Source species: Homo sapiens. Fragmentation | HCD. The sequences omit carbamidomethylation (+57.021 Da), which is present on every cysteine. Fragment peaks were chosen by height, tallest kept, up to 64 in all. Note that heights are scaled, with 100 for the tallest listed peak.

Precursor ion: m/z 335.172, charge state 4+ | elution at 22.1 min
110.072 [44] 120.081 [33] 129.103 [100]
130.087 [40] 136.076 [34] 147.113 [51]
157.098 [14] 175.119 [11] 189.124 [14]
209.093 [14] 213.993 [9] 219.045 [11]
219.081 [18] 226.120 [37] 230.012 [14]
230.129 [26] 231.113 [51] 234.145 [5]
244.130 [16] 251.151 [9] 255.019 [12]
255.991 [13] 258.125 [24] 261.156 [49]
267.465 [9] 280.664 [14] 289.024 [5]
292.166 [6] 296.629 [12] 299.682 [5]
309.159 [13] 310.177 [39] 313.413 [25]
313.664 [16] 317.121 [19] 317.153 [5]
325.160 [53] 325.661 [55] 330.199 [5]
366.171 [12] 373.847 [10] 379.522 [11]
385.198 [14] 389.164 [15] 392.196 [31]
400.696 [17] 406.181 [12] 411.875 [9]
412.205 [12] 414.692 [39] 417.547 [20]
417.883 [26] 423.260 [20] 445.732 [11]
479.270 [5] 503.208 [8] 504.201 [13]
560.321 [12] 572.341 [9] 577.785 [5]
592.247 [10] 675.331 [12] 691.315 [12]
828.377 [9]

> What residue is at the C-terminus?
Residue: lysine (K).

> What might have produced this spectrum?
SPNNHEVHIYK (prob. 0.99)

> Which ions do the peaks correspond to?
147.113 = y1 | 310.177 = y2 | 423.260 = y3 | 560.321 = y4 | 280.664 = y4^2 | 330.199 = y5^2 | 385.198 = y9^3 | 417.547 = y10^3 | 313.413 = y10^4 | 129.103 = y1-H2O | 130.087 = y1-NH3 | 292.166 = y2-H2O | 157.098 = a2 | 592.247 = int(PNNHE) | 691.315 = int(PNNHEV) | 110.072 = imm H | 136.076 = imm Y | 313.664 = y10^4 13C | 417.883 = y10^3 13C